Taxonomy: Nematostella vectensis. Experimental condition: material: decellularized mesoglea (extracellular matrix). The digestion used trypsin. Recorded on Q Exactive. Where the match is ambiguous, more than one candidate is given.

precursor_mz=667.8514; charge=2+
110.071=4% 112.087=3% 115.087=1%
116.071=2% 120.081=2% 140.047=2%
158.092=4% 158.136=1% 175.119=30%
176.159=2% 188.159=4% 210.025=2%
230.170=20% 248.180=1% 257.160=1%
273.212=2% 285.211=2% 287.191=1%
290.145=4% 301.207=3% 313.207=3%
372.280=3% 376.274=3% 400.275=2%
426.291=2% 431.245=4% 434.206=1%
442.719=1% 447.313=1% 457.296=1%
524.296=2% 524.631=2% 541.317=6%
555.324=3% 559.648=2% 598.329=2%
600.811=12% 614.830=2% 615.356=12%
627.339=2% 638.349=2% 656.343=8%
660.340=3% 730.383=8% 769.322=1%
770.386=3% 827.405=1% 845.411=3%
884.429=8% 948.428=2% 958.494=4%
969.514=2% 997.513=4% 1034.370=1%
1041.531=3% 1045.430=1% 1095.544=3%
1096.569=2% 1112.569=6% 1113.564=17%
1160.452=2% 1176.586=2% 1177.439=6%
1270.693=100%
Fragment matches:
mz,ion
112.087,imm(R-NH3)
158.092,y1-NH3+
175.119,y1+
230.170,tag ion
257.160,y2-NH3+
426.291,b2-CH4SO+
541.317,b3-CH4SO+
598.329,y5-NH3+
615.356,y5+
656.343,b4-CH4SO+
730.383,y6+
770.386,b5-CH4SO+
827.405,y7-H2O+
845.411,y7+
884.429,b6-CH4SO+
948.428,b6+
958.494,y8+
997.513,b7-CH4SO+
Top candidate: [TMT6plex]-M[Oxidation]LDDNNLVR
Confidence: 99%
Other contenders: none in contention
Calculated mass: 1333.6863 Da; Error: +1.5 ppm; Backbone bonds with an ion: 6 of 8; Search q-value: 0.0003; Protein match: Cation-transporting P-type ATPase N-terminal domain-containing protein (NEMVEDRAFT_v1g166011, A7S3I0); Order taken from the database: L7-V8